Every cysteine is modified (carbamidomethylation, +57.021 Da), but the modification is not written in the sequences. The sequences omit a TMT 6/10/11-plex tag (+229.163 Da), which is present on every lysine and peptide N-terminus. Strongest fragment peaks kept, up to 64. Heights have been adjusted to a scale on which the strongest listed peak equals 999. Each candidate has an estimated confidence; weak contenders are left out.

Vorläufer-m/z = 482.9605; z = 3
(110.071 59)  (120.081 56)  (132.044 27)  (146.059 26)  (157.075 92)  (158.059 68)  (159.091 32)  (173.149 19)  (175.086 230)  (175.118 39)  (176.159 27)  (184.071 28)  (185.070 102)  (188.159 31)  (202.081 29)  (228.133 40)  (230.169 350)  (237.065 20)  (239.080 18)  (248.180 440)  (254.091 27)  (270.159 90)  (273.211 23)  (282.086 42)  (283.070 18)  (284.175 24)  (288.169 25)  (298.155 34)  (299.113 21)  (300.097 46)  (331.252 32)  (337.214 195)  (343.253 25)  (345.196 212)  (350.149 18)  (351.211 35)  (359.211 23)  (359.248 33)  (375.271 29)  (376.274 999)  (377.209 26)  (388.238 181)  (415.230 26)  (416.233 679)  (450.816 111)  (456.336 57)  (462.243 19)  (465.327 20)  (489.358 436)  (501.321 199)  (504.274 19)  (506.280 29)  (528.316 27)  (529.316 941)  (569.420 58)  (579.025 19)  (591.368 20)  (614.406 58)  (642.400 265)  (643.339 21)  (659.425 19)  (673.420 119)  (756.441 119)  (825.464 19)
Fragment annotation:
376.27: y1 +K
489.36: y2 +L
345.20: b1 +D
416.23: b2 +A
529.32: b3 +L
642.40: b4 +L
756.44: b5 +N
359.25: y1-NH3
673.42: y3-H2O
388.24: a2
501.32: a3
614.41: a4
228.13: internal LN
159.09: imm(W)
230.17: intact tag
Sequence: DALLNW(+15.99)LK
Confidence: 90%
Theoretical neutral mass: 1445.8648 Da
Precursor mass error: -3.5 ppm
Bond coverage: 7 of 7
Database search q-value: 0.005
Stretches of unproven order: none

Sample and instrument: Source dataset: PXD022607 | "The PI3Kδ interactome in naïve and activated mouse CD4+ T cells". The sample was prepared from Mus musculus. The sample: material: CD4+ T cell blasts; extract: streptavidin affinity purification; mixed: p110δ-AviTag vs control pull-down, unstimulated vs TCR-stimulated. Protein cleavage by trypsin. MS/MS on Q Exactive Plus, fragmentation by HCD.